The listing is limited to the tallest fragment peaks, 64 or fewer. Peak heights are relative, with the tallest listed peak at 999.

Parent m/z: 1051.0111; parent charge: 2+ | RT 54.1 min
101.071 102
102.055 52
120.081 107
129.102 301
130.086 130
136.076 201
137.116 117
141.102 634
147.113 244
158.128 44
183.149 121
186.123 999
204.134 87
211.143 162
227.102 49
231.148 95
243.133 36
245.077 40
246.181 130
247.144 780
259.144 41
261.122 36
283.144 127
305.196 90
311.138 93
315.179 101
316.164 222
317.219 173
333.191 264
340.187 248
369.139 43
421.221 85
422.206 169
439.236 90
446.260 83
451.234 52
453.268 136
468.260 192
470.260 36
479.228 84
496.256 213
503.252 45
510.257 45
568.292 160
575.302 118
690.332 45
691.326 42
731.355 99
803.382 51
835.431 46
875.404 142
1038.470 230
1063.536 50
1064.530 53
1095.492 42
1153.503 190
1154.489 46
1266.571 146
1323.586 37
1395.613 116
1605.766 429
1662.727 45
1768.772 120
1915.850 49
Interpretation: (cam)-KFYPLEIDYGQDEEAVK 85%; or K(cam)FYPLEIDYGQDEEAVK 5%
Same sequence; the site is what is uncertain.
Formula: C96H141N21O32
Error: +1.2 ppm
Intensity explained: 71%
Protein: Poly [ADP-ribose] polymerase 1 (PARP1, P09874)
Observed mass: 2100.008 Da
Fragment annotation (top candidate): 101.07 -> Q immonium, 102.06 -> E immonium, 120.08 -> F immonium, 129.10 -> y1-H2O, 130.09 -> y1-NH3, 136.08 -> Y immonium, 147.11 -> y1, 158.13 -> a1, 183.15 -> internal PL-CO, 186.12 -> b1, 211.14 -> internal PL, 243.13 -> internal LE, 245.08 -> internal DE, 246.18 -> y2, 261.12 -> internal YP, 283.14 -> internal FY-CO, 305.20 -> a2, 311.14 -> internal FY, 315.18 -> b2-H2O, 316.16 -> b2-NH3, 317.22 -> y3, 333.19 -> b2, 340.19 -> internal PLE, 446.26 -> y4, 453.27 -> internal PLEI, 468.26 -> a3, 479.23 -> b3-NH3, 496.26 -> b3, 503.25 -> internal YPLE, 568.29 -> internal PLEID, 575.30 -> y5, 690.33 -> y6, 731.36 -> internal PLEIDY, 803.38 -> y14(2+), 835.43 -> b6, 875.40 -> y8, 1038.47 -> y9, 1063.54 -> b8, 1153.50 -> y10, 1266.57 -> y11, 1395.61 -> y12, 1605.77 -> y14

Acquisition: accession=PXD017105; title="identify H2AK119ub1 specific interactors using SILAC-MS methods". The sample comes from Homo sapiens. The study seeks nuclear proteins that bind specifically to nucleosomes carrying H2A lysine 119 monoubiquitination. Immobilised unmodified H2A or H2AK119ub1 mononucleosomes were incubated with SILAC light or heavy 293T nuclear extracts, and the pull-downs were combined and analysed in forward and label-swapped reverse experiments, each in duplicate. The protease used was trypsin. Fragmentation was carried out by HCD, with Q Exactive as the instrument.